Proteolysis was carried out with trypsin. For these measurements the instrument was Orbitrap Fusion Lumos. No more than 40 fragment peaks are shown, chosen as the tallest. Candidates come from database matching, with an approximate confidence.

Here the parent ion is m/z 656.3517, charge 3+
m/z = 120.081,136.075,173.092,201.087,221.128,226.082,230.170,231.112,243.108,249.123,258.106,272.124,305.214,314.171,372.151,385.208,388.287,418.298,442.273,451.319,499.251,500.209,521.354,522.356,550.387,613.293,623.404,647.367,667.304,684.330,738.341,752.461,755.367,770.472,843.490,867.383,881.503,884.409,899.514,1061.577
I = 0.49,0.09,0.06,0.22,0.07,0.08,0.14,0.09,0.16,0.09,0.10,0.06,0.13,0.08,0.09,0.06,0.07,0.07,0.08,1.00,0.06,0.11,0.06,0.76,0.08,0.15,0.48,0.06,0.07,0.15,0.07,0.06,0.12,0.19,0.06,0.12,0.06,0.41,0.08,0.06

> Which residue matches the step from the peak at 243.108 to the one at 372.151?
Spacing 129.043 -> glutamate (E), residue mass 129.043.

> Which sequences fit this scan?
NQEQLAAELAEFTAK(tmtpro) (0.99)

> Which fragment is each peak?
120.081 -> imm F, 173.092 -> int TA, 201.087 -> int AE, 221.128 -> int FT-CO, 226.082 -> b2-NH3, 231.112 -> int FT-H2O, 243.108 -> b2, 249.123 -> int FT, 258.106 -> int QE, 272.124 -> int AAE, 305.214 -> whole tag, 314.171 -> int AEL, 372.151 -> b3, 385.208 -> int LAAE, 451.319 -> y1, 499.251 -> int QEQL, 500.209 -> b4, 522.356 -> y2, 613.293 -> b5, 623.404 -> y3, 667.304 -> b6-NH3, 684.330 -> b6, 738.341 -> b7-NH3, 752.461 -> y4-H2O, 755.367 -> b7, 770.472 -> y4, 867.383 -> b8-NH3, 881.503 -> y5-H2O, 884.409 -> b8, 899.514 -> y5

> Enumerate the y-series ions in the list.
y1, y2, y3, y4 and y5.

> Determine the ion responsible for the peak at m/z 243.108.
m/z 243.108 is assigned as b2, that is, the first 2 residues (NQ), charge 1+.

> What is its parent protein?
Radixin (Rdx, P26043), residues 413 to 427.